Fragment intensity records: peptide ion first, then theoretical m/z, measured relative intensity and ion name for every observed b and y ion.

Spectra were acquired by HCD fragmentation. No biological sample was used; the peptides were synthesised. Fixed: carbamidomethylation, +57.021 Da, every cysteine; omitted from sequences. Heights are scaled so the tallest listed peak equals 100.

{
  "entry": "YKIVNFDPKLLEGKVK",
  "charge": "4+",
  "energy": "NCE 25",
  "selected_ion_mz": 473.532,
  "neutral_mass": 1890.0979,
  "mz": [506.332, 337.890, 694.401, 637.379, 880.456, 216.152, 292.166, 440.732, 563.845, 576.685, 560.340, 147.113, 431.298, 743.935, 405.250, 609.848, 504.318, 786.508, 673.424, 533.987, 618.361, 425.255, 457.805, 496.292, 309.684, 553.306, 246.181, 666.390, 730.911, 280.674, 383.218, 393.758, 337.216],
  "intensity": [100, 86, 31, 18, 15, 14, 14, 14, 14, 13, 13, 12, 10, 10, 7, 7, 7, 6, 6, 6, 5, 5, 5, 4, 3, 3, 3, 3, 2, 2, 2, 2, 1],
  "label": ["y9^2", "y9^3", "y12^2", "y11^2", "b7", "y4^2", "b2", "b7^2", "y10^2", "y15^3", "y5", "y1", "y4", "y13^2", "b3", "b10^2", "b4", "y7", "y6", "y14^3", "b5", "y11^3", "y8^2", "y13^3", "b5^2", "b9^2", "y2", "b11^2", "b12^2", "y5^2", "b6^2", "y7^2", "y6^2"]
}

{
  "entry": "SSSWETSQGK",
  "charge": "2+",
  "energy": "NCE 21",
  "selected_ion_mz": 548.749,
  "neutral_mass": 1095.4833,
  "mz": [649.315, 461.717, 922.427, 835.394, 520.273, 175.071, 419.225, 204.134, 577.225, 448.183, 418.201, 505.233, 262.103, 332.193, 678.273, 893.364, 950.385, 147.113, 1009.458, 765.305],
  "intensity": [100, 83, 71, 59, 57, 40, 22, 19, 17, 15, 14, 13, 8, 7, 6, 6, 3, 3, 2, 1],
  "label": ["y6", "y8^2", "y8", "y7", "y5", "b2", "y4", "y2", "b5", "b4", "y7^2", "y9^2", "b3", "y3", "b6", "b8", "b9", "y1", "y9", "b7"]
}

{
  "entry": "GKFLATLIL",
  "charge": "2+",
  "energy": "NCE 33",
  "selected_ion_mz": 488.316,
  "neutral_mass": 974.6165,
  "mz": [132.102, 731.445, 618.361, 245.186, 517.313, 446.276, 186.124, 844.529, 333.192, 309.684, 358.270, 366.226],
  "intensity": [100, 94, 54, 53, 30, 27, 20, 15, 11, 2, 2, 2],
  "label": ["y1", "b7", "b6", "y2", "b5", "b4", "b2", "b8", "b3", "b6^2", "y3", "b7^2"]
}

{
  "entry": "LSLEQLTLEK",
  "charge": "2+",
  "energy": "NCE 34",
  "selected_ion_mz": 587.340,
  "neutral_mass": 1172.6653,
  "mz": [201.123, 860.472, 1060.589, 973.556, 731.430, 490.287, 603.371, 147.113, 389.239, 276.155, 443.250, 571.309, 487.282, 314.207],
  "intensity": [100, 94, 78, 72, 69, 56, 43, 42, 24, 20, 11, 11, 9, 6],
  "label": ["b2", "y7", "y9", "y8", "y6", "y4", "y5", "y1", "y3", "y2", "b4", "b5", "y8^2", "b3"]
}

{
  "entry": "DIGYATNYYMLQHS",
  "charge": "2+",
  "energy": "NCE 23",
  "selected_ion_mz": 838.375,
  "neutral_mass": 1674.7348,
  "mz": [1227.546, 1156.509, 286.140, 778.355, 724.319, 1055.462, 449.203, 615.292, 941.419, 520.240, 229.118, 484.251, 1447.631, 371.167, 898.394, 243.109, 695.808, 621.288, 614.277, 1061.457, 1390.610, 785.853, 1192.498, 578.758, 780.861],
  "intensity": [100, 94, 71, 60, 60, 53, 49, 44, 43, 42, 42, 40, 26, 21, 20, 20, 11, 11, 10, 9, 9, 8, 7, 6, 4],
  "label": ["y10", "y9", "b3", "y6", "y12^2", "y8", "b4", "y5", "y7", "b5", "b2", "y4", "y12", "y3", "b8", "y2", "y11^2", "b6", "y10^2", "b9", "y11", "b13^2", "b10", "y9^2", "y13^2"]
}

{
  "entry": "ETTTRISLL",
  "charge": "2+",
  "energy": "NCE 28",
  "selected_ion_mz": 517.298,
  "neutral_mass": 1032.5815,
  "mz": [803.499, 132.102, 245.186, 789.410, 902.494, 231.098, 601.403, 904.546, 589.294, 332.218, 395.209, 451.751, 445.302, 402.253, 452.777, 351.693, 332.145],
  "intensity": [100, 95, 47, 40, 37, 18, 17, 10, 10, 6, 5, 4, 3, 2, 2, 1, 1],
  "label": ["y7", "y1", "y2", "b7", "b8", "b2", "y5", "y8", "b5", "y3", "b7^2", "b8^2", "y4", "y7^2", "y8^2", "b6^2", "b3"]
}

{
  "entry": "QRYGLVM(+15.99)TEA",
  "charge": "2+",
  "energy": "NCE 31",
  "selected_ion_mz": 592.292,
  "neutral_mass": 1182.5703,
  "mz": [717.404, 864.440, 618.336, 965.487, 432.723, 285.167, 320.145, 219.098, 359.206, 467.181, 483.247],
  "intensity": [100, 44, 37, 20, 19, 13, 11, 7, 6, 4, 3],
  "label": ["b6", "b7", "b5", "b8", "b7^2", "b2", "y3", "y2", "b6^2", "y4", "b8^2"]
}

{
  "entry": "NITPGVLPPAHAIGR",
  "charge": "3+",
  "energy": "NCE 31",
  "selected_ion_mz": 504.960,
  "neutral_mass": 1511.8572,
  "mz": [818.463, 409.735, 228.134, 721.410, 329.182, 931.547, 592.849, 544.322, 466.277, 361.209, 277.164, 416.262, 624.358, 1087.637, 643.372, 553.320, 175.119],
  "intensity": [100, 56, 27, 23, 16, 14, 14, 7, 7, 7, 5, 4, 4, 4, 4, 4, 3],
  "label": ["y8", "y8^2", "b2", "y7", "b3", "y9", "y12^2", "y11^2", "y9^2", "y7^2", "y5^2", "y4", "y6", "y11", "y13^2", "y5", "y1"]
}

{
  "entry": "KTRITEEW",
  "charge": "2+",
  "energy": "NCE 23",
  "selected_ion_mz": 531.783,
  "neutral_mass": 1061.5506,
  "mz": [429.738, 858.468, 205.097, 934.463, 729.425, 334.140, 833.415, 499.335, 600.383, 386.251, 564.230, 463.182, 365.216, 677.314, 230.150],
  "intensity": [100, 77, 60, 32, 30, 11, 8, 6, 5, 5, 3, 3, 2, 2, 2],
  "label": ["b7^2", "b7", "y1", "y7", "b6", "y2", "y6", "b4", "b5", "b3", "y4", "y3", "b6^2", "y5", "b2"]
}

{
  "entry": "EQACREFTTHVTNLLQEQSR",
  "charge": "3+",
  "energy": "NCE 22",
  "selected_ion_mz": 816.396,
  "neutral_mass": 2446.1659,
  "mz": [680.309, 630.775, 1088.569, 844.396, 900.939, 760.395, 730.833, 647.311, 1187.638, 987.522, 1029.489, 787.854, 873.479, 901.955, 662.852, 519.252, 964.968],
  "intensity": [100, 76, 60, 54, 45, 40, 39, 36, 28, 25, 24, 23, 23, 19, 18, 15, 15],
  "label": ["b11^2", "b10^2", "y9", "b14^2", "b15^2", "y6", "b12^2", "y5", "y10", "y8", "b17^2", "b13^2", "y7", "y15^2", "y11^2", "y4", "b16^2"]
}

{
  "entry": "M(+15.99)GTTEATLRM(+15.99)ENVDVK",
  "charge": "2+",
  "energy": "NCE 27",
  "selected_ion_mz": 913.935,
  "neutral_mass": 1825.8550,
  "mz": [246.181, 791.348, 1581.688, 147.113, 361.208, 1680.757, 306.112, 977.472, 840.882, 1253.550, 1466.661, 646.337, 574.320, 1291.667],
  "intensity": [100, 58, 52, 23, 21, 16, 14, 12, 12, 11, 11, 10, 9, 9],
  "label": ["y2", "b14^2", "b14", "y1", "y3", "b15", "b3", "b9", "b15^2", "b11", "b13", "y11^2", "y5", "y11"]
}